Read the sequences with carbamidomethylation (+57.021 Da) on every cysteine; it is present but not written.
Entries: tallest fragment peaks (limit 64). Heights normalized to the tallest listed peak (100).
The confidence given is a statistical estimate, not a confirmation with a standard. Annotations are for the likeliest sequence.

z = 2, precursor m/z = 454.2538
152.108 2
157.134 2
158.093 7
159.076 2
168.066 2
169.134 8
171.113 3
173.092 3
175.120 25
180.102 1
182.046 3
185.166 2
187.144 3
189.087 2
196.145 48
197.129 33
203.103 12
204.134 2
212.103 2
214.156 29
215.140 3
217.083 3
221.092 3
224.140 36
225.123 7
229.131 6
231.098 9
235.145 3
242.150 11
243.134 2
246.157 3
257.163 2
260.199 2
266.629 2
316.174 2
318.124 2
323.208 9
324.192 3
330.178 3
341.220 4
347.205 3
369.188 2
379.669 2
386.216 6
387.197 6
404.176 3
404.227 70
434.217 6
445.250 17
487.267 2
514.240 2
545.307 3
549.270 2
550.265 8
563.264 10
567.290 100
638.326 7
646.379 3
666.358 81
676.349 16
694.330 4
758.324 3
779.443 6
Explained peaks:
* 175.12 = y1
* 246.16 = y2
* 347.21 = y3
* 404.23 = y4
* 567.29 = y5
* 666.36 = y6
* 779.44 = y7
* 242.15 = b2
* 341.22 = b3
* 158.09 = y1-NH3
* 229.13 = y2-NH3
* 330.18 = y3-NH3
* 386.22 = y4-H2O
* 387.20 = y4-NH3
* 550.27 = y5-NH3
* 224.14 = b2-H2O
* 225.12 = b2-NH3
* 323.21 = b3-H2O
* 324.19 = b3-NH3
* 214.16 = a2
* 445.25 = prec-H2O^2
* 159.08 = int GT
* 173.09 = int TA
* 221.09 = int YG
Peptide call: QLVYGTAR (confident, 99%)
Calculated monoisotopic mass: 906.4923 Da
Intensity explained: 67%
Order taken from the database: none

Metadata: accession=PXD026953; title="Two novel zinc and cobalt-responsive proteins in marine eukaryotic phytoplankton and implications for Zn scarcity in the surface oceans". Sample details: organism: Thalassiosira pseudonana; strain: CCMP1335; material: whole cells; treatment: cobalt added (no zinc); time: log phase; medium: EDTA-buffered trace metal seawater medium. The protease used was trypsin. Spectra were acquired on Q Exactive.